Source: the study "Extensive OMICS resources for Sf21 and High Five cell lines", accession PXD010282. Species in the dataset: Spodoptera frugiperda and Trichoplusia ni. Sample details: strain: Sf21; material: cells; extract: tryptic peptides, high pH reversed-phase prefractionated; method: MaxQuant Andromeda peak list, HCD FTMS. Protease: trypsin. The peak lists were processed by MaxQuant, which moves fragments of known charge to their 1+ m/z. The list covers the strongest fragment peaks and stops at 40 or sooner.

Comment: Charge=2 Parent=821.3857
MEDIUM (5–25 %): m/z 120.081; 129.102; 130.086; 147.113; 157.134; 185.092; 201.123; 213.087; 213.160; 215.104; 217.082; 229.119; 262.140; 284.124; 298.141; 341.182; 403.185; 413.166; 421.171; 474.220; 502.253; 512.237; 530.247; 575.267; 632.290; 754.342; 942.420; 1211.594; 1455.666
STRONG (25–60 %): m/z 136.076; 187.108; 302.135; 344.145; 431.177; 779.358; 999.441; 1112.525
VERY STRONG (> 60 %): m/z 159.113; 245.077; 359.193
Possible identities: {"SVDEVLGYFGTDPDK": "99%"}
Modifications: none | Chemical formula: C73H108N16O27 | Intensity explained: 98% | Bond coverage: 13 of 14
Annotation: 120.081 = immonium F | 129.102 = y1-H2O | 130.086 = y1-NH3 | 136.076 = immonium Y | 147.113 = y1 | 159.113 = a2 | 185.092 = internal DP-CO | 187.108 = b2 | 201.123 = internal EV-CO | 213.087 = internal DP | 213.160 = internal VL | 215.104 = internal VD | 217.082 = internal TD | 229.119 = internal EV | 245.077 = internal DE | 262.140 = y2 | 284.124 = b3-H2O | 302.135 = b3 | 341.182 = y3-H2O | 344.145 = internal VDE | 359.193 = y3 | 403.185 = a4 | 413.166 = b4-H2O | 421.171 = internal FGTD | 431.177 = b4 | 474.220 = y4 | 502.253 = a5 | 512.237 = b5-H2O | 530.247 = b5 | 575.267 = y5 | 632.290 = y6 | 779.358 = y7 | 942.420 = y8 | 999.441 = y9 | 1112.525 = y10 | 1211.594 = y11 | 1455.666 = y13